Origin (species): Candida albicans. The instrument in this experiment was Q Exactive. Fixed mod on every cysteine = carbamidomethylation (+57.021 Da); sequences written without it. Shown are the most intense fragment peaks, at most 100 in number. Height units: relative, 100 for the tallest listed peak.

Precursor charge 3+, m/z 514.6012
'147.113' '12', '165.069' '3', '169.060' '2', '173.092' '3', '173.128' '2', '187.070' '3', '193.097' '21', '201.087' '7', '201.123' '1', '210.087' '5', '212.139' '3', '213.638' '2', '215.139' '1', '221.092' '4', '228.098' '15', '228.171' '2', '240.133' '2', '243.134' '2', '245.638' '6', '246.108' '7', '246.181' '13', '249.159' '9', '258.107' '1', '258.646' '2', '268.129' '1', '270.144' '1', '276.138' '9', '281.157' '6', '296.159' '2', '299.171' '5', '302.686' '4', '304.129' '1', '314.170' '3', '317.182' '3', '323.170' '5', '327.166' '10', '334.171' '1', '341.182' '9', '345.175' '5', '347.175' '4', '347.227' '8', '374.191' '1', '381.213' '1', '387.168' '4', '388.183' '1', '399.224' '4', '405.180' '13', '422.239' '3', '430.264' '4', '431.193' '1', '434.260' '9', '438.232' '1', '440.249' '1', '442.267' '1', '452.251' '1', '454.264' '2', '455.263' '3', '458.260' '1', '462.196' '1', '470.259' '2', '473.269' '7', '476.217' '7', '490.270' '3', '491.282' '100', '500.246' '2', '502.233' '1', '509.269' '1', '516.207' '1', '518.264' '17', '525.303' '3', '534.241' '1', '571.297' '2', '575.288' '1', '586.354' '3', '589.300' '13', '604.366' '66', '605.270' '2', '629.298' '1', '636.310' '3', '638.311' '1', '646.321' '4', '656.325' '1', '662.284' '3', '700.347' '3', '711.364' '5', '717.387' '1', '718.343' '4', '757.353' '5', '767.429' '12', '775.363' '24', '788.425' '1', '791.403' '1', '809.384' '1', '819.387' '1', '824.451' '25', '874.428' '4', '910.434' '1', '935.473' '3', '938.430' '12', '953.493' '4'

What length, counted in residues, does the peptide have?
Length: 14 residues.

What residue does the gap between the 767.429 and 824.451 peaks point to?
Subtraction gives 57.022, which matches the residue mass of glycine (G) (57.021).

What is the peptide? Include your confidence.
1) M[+15.9949]KEIAEGYLGSTVK (confidence 99%)

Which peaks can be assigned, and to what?
y1 147.113
y2 246.181
y3 347.227
y4 434.260
y5 491.282
y6 604.366
y6++ 302.686
y7 767.429
y8 824.451
y9 953.493
b2 276.138
b3 405.180
b4 518.264
b5 589.300
b6 718.343
b7 775.363
b7++ 388.183
b8 938.430
y2-H2O 228.171
y5-H2O 473.269
y6-H2O 586.354
y9-H2O 935.473
b2-CH4SO 212.139
b3-CH4SO 341.182
b3-H2O 387.168
b4-CH4SO 454.264
b5-CH4SO 525.303
b7-CH4SO 711.364
b7-H2O 757.353
b8-CH4SO 874.428
a4 490.270
a8 910.434
internal EG-H2O 169.060
internal AE-CO 173.092
internal TV-CO 173.128
internal EG 187.070
internal GY-CO 193.097
internal AE 201.087
internal TV 201.123
internal EI-CO 215.139
internal GY 221.092
internal GST-H2O 228.098
internal EI 243.134
internal GST 246.108
internal AEG 258.107
internal EIA-H2O 296.159
internal EIA 314.170
internal GYL 334.171
internal GSTV 345.175
internal KEIA 442.267

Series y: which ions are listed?
y1, y2, y3, y4, y5, y6, y7, y8 and y9.